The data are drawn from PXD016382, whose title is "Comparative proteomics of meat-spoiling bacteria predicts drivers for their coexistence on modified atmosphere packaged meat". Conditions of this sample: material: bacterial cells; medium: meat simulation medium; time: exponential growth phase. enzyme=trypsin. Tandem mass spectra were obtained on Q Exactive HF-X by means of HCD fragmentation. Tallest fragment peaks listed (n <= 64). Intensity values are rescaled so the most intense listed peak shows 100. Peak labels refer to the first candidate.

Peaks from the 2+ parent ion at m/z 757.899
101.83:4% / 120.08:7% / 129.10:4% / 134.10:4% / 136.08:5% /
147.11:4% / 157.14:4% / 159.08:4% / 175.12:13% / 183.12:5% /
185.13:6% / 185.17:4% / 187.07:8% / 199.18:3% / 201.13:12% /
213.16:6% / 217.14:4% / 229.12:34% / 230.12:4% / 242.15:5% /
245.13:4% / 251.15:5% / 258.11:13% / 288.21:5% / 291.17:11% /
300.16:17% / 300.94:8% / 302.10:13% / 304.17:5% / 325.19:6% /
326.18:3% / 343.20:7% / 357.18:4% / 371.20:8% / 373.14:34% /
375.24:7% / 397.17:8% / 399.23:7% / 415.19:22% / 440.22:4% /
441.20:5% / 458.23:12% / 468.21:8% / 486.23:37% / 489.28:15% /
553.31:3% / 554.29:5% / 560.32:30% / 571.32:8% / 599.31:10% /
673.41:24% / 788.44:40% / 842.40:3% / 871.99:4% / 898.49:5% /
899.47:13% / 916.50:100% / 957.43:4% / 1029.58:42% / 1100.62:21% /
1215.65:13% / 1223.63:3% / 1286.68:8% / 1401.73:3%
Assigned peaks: internal-AI-CO (157.14), internal-DA-CO (159.08), y1 (175.12), internal-AI (185.13), internal-DA (187.07), a2 (201.13), b2 (229.12), internal-IQ (242.15), internal-ADA (258.11), y2 (288.21), b3 (300.16), internal-DAD (302.10), internal-IQD (357.18), internal-ADAI (371.20), internal-DADA (373.14), y3 (375.24), b4-H2O (397.17), b4 (415.19), a5 (458.23), b5-H2O (468.21), b5 (486.23), y4 (489.28), y5 (560.32), a6 (571.32), b6 (599.31), y6 (673.41), y7 (788.44), b8 (842.40), y8-H2O (898.49), y8-NH3 (899.47), y8 (916.50), y9 (1029.58), y10 (1100.62), y11 (1215.65), y12 (1286.68)
Best hit: LDADAIQDIANSLR, probable, 90%
Theoretical neutral mass: 1513.7736 Da
Cleavages seen: 12 of 13
Protein: Gamma-glutamyl phosphate reductase (proA, A0AB35FXQ0)
Species: Leuconostoc gelidum
Precursor neutral mass: 1513.783 Da
Order taken from the database: L1-D2